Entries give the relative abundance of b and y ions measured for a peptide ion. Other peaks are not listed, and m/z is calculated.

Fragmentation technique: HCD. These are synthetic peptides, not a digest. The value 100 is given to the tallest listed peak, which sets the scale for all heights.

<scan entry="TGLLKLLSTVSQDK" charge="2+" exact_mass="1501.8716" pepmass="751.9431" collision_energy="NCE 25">
<MZ>147.113 159.076 262.140 272.160 385.245 390.198 477.230 513.340 559.824 576.299 616.366 626.424 672.909 677.346 678.890 701.419 739.508 764.378 826.540 877.463 927.587 990.547 1026.656 1113.688 1118.642 1231.726 1241.746 1356.773</MZ>
<intensity>20.00 3.00 21.00 77.98 45.00 11.00 46.00 23.00 24.00 11.00 45.00 62.99 18.99 24.00 2.00 8.00 66.99 93.99 15.00 81.98 7.00 100.00 17.00 7.00 45.00 12.00 7.00 17.00</intensity>
<ion>"y(1)" "b(2)" "y(2)" "b(3)" "b(4)" "y(3)" "y(4)" "b(5)" "y(10)^2" "y(5)" "y(11)^2" "b(6)" "y(12)^2" "y(6)" "b(13)^2" "y(13)^2" "b(7)" "y(7)" "b(8)" "y(8)" "b(9)" "y(9)" "b(10)" "b(11)" "y(10)" "y(11)" "b(12)" "b(13)"</ion>
</scan>

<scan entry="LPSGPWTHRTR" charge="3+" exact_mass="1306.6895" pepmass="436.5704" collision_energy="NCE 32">
<MZ>175.119 211.144 276.167 335.691 428.730 477.257 505.768 549.284 569.327 597.810</MZ>
<intensity>6.00 3.00 2.00 1.00 1.00 8.00 30.00 100.00 1.00 48.00</intensity>
<ion>"y(1)" "b(2)" "y(2)" "y(5)^2" "y(6)^2" "y(7)^2" "y(8)^2" "y(9)^2" "y(4)" "y(10)^2"</ion>
</scan>

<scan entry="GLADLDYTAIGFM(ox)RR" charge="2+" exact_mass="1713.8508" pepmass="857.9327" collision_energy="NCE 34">
<MZ>171.113 175.119 242.150 331.220 357.177 433.737 470.261 484.261 565.792 585.288 623.306 679.848 682.345 737.361 748.351 795.429 866.466 920.436 1033.520</MZ>
<intensity>92.48 85.01 35.01 15.00 60.01 2.50 15.00 5.00 100.00 20.00 5.00 45.00 5.00 2.50 7.50 5.00 2.50 7.50 2.50</intensity>
<ion>"b(2)" "y(1)" "b(3)" "y(2)" "b(4)" "y(7)^2" "b(5)" "y(8)^2" "y(9)^2" "b(6)" "y(10)^2" "y(11)^2" "y(5)" "y(12)^2" "b(7)" "y(6)" "y(7)" "b(9)" "b(10)"</ion>
</scan>

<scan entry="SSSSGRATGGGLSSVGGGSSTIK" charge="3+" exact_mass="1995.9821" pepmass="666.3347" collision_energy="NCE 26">
<MZ>147.113 175.071 260.197 361.245 403.224 448.277 453.207 490.256 509.749 553.265 592.330 596.781 632.331 633.295 646.315 649.352 674.826 706.373 734.343 791.364 805.441 824.934 848.386 868.450 892.473 905.407 911.966 979.505 1018.491 1105.523 1192.555</MZ>
<intensity>2.00 4.00 1.00 1.00 5.00 1.00 5.00 2.00 14.00 9.00 5.00 5.00 3.00 5.00 1.00 18.99 1.00 100.00 3.00 1.00 15.00 2.00 2.00 3.00 14.00 15.00 6.00 12.00 12.00 5.00 4.00</intensity>
<ion>"y(1)" "b(2)" "y(2)" "y(3)" "y(9)^2" "y(4)" "b(11)^2" "y(11)^2" "b(12)^2" "b(13)^2" "y(6)" "b(14)^2" "y(15)^2" "b(7)" "b(15)^2" "y(7)" "b(16)^2" "y(8)" "b(8)" "b(9)" "y(9)" "y(19)^2" "b(10)" "y(20)^2" "y(10)" "b(11)" "y(21)^2" "y(11)" "b(12)" "b(13)" "b(14)"</ion>
</scan>

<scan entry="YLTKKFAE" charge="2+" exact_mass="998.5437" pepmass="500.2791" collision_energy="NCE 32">
<MZ>148.060 219.098 277.155 362.205 366.166 378.202 418.747 426.753 494.261 622.356 634.392 723.404 781.461 836.488 852.498</MZ>
<intensity>22.00 11.00 25.00 16.00 4.00 3.00 29.00 8.00 37.01 25.00 3.00 100.00 4.00 16.00 6.00</intensity>
<ion>"y(1)" "y(2)" "b(2)" "y(6)^2" "y(3)" "b(3)" "y(7)^2" "b(7)^2" "y(4)" "y(5)" "b(5)" "y(6)" "b(6)" "y(7)" "b(7)"</ion>
</scan>

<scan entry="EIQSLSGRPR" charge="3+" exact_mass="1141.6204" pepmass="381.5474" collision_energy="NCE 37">
<MZ>175.119 243.151 272.172 286.667 343.209 386.725 450.754 485.294 572.326 685.410 772.442</MZ>
<intensity>68.16 9.09 68.16 56.05 42.43 100.00 30.30 12.12 40.92 9.09 15.15</intensity>
<ion>"y(1)" "y(4)^2" "y(2)" "y(5)^2" "y(6)^2" "y(7)^2" "y(8)^2" "y(4)" "y(5)" "y(6)" "y(7)"</ion>
</scan>

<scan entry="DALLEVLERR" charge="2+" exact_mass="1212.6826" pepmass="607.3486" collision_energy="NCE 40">
<MZ>175.119 187.071 300.155 331.220 336.711 413.239 457.775 514.317 542.282 549.835 573.347 641.350 672.415 801.458 914.542 1039.578</MZ>
<intensity>100.00 9.00 12.00 4.00 4.00 2.00 3.00 5.00 2.00 13.00 2.00 2.00 3.00 4.00 3.00 1.00</intensity>
<ion>"y(1)" "b(2)" "b(3)" "y(2)" "y(5)^2" "b(4)" "y(7)^2" "y(8)^2" "b(5)" "y(9)^2" "y(4)" "b(6)" "y(5)" "y(6)" "y(7)" "b(9)"</ion>
</scan>

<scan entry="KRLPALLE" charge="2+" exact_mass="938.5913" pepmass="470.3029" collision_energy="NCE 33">
<MZ>148.060 261.145 283.692 285.203 340.234 396.776 398.287 495.340 566.377 679.461 792.545</MZ>
<intensity>27.00 26.00 8.00 3.00 25.00 7.00 5.00 1.00 30.00 100.00 12.00</intensity>
<ion>"y(1)" "y(2)" "b(5)^2" "b(2)" "b(6)^2" "b(7)^2" "b(3)" "b(4)" "b(5)" "b(6)" "b(7)"</ion>
</scan>